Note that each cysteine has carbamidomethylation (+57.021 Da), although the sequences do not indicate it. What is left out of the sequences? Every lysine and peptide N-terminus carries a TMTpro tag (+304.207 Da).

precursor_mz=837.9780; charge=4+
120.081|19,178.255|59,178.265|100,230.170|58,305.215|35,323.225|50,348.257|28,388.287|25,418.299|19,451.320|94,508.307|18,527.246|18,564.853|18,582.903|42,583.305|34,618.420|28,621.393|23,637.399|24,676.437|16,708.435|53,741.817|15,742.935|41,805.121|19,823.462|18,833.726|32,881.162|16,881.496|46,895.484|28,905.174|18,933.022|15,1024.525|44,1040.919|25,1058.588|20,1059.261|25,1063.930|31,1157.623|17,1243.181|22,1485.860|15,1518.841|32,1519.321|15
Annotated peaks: y1 +K = 451.32, y2 +W = 637.40, y3 +A = 708.44, y4 +D = 823.46, y10 2+ = 933.02, b2 +YD = 583.31, b3 2+ +K = 508.31, b4 2+ +L = 564.85, b5 2+ +L = 621.39, b7 2+ +QD = 742.94, b12 3+ = 805.12, b14 3+ +LD = 881.16, precursor-NH3 4+ = 833.73, tag ion = 305.22, b14 3+ M+1 = 881.50
Likeliest peptide: YDKLLQDHTKEELDAWK
Certainty: 0.99
Mods: only the fixed ones; Chemical formula: C128[13C]28H246N28[15N]8O43; Theoretical neutral mass: 3347.8872 Da; Precursor mass error: -1.3 ppm; Intensity explained: 39%; Bonds covered: 10 of 16; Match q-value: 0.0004; Precursor neutral mass: 3347.883 Da

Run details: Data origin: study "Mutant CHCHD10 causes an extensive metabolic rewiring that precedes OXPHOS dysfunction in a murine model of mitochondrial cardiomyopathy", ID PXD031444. Origin (species): Mus musculus. The sample: material: heart. Protein digestion was performed with trypsin. Mass spectrometer Orbitrap Fusion Lumos, fragmentation HCD.